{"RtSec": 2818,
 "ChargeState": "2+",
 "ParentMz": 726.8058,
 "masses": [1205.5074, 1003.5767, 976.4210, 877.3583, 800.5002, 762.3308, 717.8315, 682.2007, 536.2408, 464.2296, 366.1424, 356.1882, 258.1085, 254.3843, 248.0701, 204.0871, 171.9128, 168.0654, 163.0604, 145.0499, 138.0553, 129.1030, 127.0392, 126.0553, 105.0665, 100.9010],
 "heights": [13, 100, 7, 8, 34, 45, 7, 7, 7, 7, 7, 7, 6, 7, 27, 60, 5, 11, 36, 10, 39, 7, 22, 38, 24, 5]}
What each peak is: 129.1030 [y_1-H2O]; 248.0701 [b_2]; 536.2408 [y_4]; 762.3308 [y_6]; 877.3583 [y_7]; 976.4210 [y_8]
Plausible peptides:
- SC[Carbamidomethyl]TQVDPEMEEK (fairly confident)
Modifications: carbamidomethylation on C2
Formula: C57H93N15O25S2
Mass error: +4.3 ppm
Species: Mus musculus
Precursor neutral mass: 1451.597 Da

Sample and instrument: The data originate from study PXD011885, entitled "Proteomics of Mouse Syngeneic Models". organism=Mus musculus. The protease used was trypsin. The mass spectrometer used was Q Exactive, with HCD as the fragmentation method.